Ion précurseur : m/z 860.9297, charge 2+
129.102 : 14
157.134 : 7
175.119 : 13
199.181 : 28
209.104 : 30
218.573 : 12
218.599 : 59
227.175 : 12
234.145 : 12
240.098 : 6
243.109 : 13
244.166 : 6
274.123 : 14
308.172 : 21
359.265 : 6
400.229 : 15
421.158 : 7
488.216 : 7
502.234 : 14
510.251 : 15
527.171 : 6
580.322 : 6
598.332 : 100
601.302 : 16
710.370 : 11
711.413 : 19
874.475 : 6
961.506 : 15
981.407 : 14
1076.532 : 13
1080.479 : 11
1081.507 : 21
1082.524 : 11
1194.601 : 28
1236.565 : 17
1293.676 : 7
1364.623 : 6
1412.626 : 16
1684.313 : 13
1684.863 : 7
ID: ANQNVIDQQSLFESK (confidence 90%)
Chemical formula: C73H117N21O27 | Calculated mass: 1719.8428 Da | Explained intensity: 16% | Bond coverage: 6 of 14 | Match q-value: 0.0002 | Protein: Presequence protease, mitochondrial (CG3107, Q9V9E3) | Taxon: Drosophila melanogaster | Precursor neutral mass: 1719.845 Da | Residues whose order the peaks leave open: A1-N4, D7-Q9, S10-L11, F12-E13, S14-K15
Annotated peaks:
- 234.145: y2
- 510.251: y4
- 710.370: y6
- 1081.507: y9
- 1194.601: y10
- 1293.676: y11
- 129.102: y1-18
Likely also present: LLEQC(+57.02)DSYIPTPQR (2+, m/z 860.42): y1 175.119, b2 227.175, y3 400.229, y5 598.332, y6 711.413, y7 874.475, y8 961.506, y9 1076.532, y10 1236.565, y11 1364.623

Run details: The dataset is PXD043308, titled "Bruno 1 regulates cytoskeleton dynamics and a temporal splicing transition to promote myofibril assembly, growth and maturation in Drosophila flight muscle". Sample: Drosophila melanogaster. The enzyme used for digestion was trypsin. Which instrument and fragmentation? Q Exactive HF and HCD.